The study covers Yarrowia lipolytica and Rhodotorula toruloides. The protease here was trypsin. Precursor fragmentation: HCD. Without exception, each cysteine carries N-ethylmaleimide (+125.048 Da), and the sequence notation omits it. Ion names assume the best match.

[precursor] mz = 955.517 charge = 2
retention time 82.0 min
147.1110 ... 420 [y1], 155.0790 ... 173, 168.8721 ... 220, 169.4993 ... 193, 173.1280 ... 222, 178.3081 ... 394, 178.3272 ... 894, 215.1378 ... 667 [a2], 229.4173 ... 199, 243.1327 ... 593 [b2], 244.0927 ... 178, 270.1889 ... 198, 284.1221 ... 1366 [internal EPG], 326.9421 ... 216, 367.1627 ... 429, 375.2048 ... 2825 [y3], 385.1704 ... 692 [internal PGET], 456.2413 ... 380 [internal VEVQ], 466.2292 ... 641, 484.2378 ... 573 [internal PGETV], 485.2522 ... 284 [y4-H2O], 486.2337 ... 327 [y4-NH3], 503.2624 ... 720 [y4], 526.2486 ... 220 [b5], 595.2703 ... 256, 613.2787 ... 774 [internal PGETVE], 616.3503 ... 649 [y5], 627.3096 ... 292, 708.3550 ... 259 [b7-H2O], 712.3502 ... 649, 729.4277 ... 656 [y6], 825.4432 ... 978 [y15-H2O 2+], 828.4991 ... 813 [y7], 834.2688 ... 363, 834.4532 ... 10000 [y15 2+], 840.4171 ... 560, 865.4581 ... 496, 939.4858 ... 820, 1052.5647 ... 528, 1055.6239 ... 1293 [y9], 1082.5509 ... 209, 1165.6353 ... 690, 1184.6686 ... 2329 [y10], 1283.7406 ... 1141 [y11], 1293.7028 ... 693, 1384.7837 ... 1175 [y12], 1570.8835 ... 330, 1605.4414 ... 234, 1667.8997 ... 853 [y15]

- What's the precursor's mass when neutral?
  Applying (m/z − 1.00728) × 2 yields 1909.019 Da.

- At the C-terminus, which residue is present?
  Lysine (K).

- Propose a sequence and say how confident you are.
  IEPGETVEVQVLLQPMK (confidence 99%)

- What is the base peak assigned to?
  The ion observed at m/z 834.4532 is y15 2+. It represents the last 15 residues (PGETVEVQVLLQPMK), charge 2+.

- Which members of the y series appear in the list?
  y1, y3, y4, y5, y6, y7, y9, y10, y11, y12 and y15.

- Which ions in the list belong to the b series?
  b2 and b5.

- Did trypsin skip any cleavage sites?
  No, none.